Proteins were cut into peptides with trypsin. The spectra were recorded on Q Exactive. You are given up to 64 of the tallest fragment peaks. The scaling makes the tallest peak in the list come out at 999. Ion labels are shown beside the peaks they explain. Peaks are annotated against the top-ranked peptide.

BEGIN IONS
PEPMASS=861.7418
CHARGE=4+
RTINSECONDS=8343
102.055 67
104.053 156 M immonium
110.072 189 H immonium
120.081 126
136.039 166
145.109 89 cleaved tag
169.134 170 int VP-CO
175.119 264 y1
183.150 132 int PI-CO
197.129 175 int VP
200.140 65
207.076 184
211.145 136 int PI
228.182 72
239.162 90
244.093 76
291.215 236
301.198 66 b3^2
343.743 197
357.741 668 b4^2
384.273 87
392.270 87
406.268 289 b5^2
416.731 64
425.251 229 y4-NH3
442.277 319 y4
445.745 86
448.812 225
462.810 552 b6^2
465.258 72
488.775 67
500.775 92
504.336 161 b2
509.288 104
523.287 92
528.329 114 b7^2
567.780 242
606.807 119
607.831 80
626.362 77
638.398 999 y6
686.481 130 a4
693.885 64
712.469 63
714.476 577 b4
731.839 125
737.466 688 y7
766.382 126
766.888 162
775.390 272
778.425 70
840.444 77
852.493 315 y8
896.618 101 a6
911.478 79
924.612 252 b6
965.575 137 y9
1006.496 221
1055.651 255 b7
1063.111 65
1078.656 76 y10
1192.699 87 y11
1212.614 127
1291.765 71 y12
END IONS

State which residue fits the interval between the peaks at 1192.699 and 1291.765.
Gap of 99.066 observed, consistent with residue mass 99.068 for valine (V).

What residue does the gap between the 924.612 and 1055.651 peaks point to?
The peaks are 131.039 apart, matching methionine (M) with residue mass 131.040.

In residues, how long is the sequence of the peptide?
The peptide has 28 residues.

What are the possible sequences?
(+144.10)-SK(+144.10)PIPIMPAS(+79.97)PQK(+144.10)GHAVNLLDVPVPVAR (confidence 0.99)

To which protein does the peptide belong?
Dynamin-1-like protein (Dnm1l, Q8K1M6), residues 607 to 634.

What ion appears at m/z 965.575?
Identity of m/z 965.575: y9 - the last 9 residues (LDVPVPVAR), charge 1+.

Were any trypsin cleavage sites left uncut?
Cleavage did not occur after K13; the total is 1.

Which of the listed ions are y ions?
y1, y4, y6, y7, y8, y9, y10, y11 and y12.